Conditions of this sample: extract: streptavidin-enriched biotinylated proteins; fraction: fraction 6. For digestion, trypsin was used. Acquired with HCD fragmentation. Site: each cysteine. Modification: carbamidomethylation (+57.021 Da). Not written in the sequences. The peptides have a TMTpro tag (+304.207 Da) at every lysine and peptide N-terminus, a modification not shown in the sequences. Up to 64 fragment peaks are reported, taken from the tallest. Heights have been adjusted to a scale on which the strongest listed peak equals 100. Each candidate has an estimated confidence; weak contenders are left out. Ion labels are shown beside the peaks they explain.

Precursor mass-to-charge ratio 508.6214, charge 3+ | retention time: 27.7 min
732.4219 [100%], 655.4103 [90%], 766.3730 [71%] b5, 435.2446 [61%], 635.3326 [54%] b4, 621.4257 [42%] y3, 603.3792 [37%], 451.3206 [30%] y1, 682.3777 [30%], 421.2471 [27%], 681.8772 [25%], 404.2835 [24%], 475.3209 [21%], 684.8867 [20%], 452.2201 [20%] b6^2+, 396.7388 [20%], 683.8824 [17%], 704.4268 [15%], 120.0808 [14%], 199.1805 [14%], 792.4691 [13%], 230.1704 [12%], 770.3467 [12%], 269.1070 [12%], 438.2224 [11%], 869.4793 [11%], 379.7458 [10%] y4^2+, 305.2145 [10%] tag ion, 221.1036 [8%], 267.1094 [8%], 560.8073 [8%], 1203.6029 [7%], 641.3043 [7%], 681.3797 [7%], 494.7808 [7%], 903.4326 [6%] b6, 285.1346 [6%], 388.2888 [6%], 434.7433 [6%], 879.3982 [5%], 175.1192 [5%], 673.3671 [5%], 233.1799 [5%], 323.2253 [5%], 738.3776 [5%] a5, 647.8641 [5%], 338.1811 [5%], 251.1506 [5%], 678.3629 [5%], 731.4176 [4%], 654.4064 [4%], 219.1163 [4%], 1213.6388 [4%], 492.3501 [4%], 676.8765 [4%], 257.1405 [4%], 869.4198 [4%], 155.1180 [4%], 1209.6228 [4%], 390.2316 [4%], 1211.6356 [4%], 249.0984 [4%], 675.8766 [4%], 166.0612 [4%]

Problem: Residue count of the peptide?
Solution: It has 9 residues.

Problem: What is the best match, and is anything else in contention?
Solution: ASGDMHLGK
Chance of being right: 0.90
Other contenders: n/a

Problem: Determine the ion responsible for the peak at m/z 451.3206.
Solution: The ion at m/z 451.3206 is y1, corresponding to the last residue (K), charge 1+.

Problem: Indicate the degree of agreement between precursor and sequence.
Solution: The calculated value is m/z 508.6214, and the resulting error is +0.1 ppm.